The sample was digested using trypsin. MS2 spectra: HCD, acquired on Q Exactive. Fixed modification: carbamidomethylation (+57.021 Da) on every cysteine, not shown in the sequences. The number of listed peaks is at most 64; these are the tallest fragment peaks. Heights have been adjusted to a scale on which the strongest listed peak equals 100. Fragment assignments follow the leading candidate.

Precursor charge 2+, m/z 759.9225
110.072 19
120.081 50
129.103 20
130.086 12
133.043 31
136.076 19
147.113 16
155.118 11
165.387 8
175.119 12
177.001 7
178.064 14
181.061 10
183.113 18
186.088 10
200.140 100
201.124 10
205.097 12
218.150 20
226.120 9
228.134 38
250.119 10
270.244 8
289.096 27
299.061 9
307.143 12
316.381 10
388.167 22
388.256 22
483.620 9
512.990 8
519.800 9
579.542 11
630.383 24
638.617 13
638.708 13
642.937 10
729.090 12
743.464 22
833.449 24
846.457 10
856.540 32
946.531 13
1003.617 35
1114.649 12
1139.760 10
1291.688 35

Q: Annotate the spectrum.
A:
147.11: y1 +K
218.15: y2 +A
388.26: y4 +GL
630.38: y6 +EI
743.46: y7 +I
856.54: y8 +L
1003.62: y9 +F
228.13: b2 +NI
388.17: b3 +C
129.10: y1-H2O
130.09: y1-NH3
201.12: y2-NH3
1114.65: y10-NH3
200.14: a2
289.10: int CQ
120.08: immonium F
133.04: immonium C(cam)

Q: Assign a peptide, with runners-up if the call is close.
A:
1. NICQFLIEIGLAK, firm, 99%